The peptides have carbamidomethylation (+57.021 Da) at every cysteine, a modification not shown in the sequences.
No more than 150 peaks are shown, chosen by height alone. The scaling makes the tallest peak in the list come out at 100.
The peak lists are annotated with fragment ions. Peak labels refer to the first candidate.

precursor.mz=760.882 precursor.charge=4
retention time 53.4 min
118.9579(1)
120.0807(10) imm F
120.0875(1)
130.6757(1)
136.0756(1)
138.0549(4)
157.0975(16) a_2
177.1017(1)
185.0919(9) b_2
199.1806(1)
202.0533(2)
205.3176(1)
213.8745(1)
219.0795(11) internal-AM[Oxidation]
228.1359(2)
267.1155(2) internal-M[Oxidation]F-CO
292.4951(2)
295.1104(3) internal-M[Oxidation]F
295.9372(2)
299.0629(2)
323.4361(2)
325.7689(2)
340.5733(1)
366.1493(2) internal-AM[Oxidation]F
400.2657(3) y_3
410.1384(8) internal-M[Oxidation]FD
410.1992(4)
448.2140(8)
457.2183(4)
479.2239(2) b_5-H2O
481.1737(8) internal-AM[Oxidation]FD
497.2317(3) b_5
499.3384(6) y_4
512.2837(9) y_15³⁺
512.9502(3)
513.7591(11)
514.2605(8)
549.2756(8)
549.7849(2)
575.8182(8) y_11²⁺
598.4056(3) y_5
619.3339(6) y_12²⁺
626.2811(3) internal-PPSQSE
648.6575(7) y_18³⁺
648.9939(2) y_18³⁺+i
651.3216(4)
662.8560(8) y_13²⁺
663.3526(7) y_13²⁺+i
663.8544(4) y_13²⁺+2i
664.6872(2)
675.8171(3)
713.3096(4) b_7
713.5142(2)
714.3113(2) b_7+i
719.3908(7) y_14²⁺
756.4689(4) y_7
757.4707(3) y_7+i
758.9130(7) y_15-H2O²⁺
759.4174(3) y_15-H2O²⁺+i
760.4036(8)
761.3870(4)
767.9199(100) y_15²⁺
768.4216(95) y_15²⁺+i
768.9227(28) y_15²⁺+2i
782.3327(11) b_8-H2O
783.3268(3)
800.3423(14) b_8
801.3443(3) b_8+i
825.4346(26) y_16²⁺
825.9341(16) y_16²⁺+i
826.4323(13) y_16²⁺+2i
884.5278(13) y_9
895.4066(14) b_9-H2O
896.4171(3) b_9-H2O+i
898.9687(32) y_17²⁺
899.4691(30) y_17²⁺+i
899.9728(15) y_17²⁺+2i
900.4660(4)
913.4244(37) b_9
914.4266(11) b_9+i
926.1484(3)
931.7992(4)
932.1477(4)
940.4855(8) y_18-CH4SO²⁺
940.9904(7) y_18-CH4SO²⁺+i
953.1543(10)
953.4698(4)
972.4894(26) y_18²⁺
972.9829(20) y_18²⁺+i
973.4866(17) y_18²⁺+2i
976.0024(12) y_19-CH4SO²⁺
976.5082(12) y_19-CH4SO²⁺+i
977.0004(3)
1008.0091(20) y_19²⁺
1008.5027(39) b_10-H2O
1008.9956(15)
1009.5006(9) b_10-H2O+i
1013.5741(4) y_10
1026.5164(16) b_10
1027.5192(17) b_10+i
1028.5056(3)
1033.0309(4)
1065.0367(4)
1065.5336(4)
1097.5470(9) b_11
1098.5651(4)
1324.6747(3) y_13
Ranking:
* SPPSQSESLLAM[Oxidation]FDPLSSHEGASAVVRPK: good, 95%
Modifications: oxidation on M12
Calculated monoisotopic mass: 3039.4972 Da
Backbone bonds with an ion: 20 of 28
Protein: GTPase-activating protein and VPS9 domain-containing protein 1 (GAPVD1, Q14C86)
Protein's organism: Homo sapiens
Neutral mass: 3039.499 Da
Residues the ladder does not order: S1-P2, P3-Q5, S6-E7, G21-A22, S23-A24, R27-K29

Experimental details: Biological source: Homo sapiens. The technique used to fragment the peptides was HCD.